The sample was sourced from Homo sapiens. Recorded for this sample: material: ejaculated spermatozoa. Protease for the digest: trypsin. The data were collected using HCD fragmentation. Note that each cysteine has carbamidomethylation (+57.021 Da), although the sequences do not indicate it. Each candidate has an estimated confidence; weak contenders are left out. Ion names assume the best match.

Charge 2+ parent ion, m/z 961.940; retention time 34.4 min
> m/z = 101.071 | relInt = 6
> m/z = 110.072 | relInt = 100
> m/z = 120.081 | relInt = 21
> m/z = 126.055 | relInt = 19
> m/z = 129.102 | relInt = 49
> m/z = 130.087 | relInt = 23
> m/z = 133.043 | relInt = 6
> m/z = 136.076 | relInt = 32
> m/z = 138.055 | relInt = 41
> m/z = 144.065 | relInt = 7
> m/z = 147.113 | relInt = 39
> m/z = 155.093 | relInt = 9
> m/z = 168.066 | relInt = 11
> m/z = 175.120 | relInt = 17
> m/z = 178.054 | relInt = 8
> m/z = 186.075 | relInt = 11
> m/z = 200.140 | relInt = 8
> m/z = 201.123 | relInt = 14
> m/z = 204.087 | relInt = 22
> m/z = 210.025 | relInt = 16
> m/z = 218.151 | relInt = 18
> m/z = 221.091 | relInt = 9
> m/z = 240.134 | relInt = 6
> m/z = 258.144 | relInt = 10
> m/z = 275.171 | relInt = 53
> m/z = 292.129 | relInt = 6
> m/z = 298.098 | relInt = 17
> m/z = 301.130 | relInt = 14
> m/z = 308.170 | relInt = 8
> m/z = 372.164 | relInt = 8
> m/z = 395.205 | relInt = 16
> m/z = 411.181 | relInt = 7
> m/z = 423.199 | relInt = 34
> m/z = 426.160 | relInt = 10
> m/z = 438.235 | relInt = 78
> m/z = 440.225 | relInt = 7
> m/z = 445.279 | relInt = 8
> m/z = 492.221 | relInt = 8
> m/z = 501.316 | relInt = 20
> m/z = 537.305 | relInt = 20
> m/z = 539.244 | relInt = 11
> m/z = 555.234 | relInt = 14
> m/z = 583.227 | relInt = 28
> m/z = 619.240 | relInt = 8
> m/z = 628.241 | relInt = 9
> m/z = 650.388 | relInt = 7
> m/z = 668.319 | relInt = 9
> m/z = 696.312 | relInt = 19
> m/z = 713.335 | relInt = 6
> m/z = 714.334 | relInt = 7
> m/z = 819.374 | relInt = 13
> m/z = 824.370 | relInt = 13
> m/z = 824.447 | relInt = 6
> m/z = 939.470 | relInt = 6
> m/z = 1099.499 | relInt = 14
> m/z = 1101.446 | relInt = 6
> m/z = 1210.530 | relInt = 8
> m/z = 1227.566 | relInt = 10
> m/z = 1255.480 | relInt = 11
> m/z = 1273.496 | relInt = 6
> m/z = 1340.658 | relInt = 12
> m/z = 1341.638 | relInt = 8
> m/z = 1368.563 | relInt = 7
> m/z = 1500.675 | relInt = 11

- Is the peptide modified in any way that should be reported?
  Yes, the peptide is modified: deamidation on N9.

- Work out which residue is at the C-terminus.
  K (lysine).

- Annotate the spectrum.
  147.113 [y1]; 218.151 [y2]; 275.171 [y3]; 438.235 [y4]; 537.305 [y5]; 650.388 [y6]; 824.447 [y8]; 939.470 [y9]; 1099.499 [y10]; 1227.566 [y11]; 1340.658 [y12]; 1500.675 [y13]; 819.374 [y14^2+]; 423.199 [b4]; 583.227 [b5]; 696.312 [b6]; 824.370 [b7]; 1273.496 [b11]; 129.102 [y1-18]; 130.087 [y1-17]; 200.140 [y2-18]; 201.123 [y2-17]; 1210.530 [y11-17]; 1255.480 [b11-18]; 628.241 [b11-18^2+]; 1368.563 [b12-18]; 258.144 [a3]; 395.205 [a4]; 555.234 [a5]; 668.319 [a6]; 221.091 [int YG]; 292.129 [int YGA]; 298.098 [int HC]; 308.170 [int GIH]; 411.181 [int IHC]; 101.071 [Q immonium]; 110.072 [H immonium]; 133.043 [C(cam) immonium]; 136.076 [Y immonium]

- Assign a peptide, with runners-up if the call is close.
  - DGIHCLQCN(+0.98)SSLVYGAK [99%]

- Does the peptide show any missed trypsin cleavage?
  None.

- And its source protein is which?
  Zona pellucida-binding protein 1 (ZPBP, Q9BS86), residues 332 to 348.

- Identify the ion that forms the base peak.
  The peak at m/z 110.072 belongs to H immonium, i.e. the immonium ion of histidine.

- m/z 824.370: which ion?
  m/z 824.370 = b7; the first 7 residues (DGIHCLQ), charge 1+.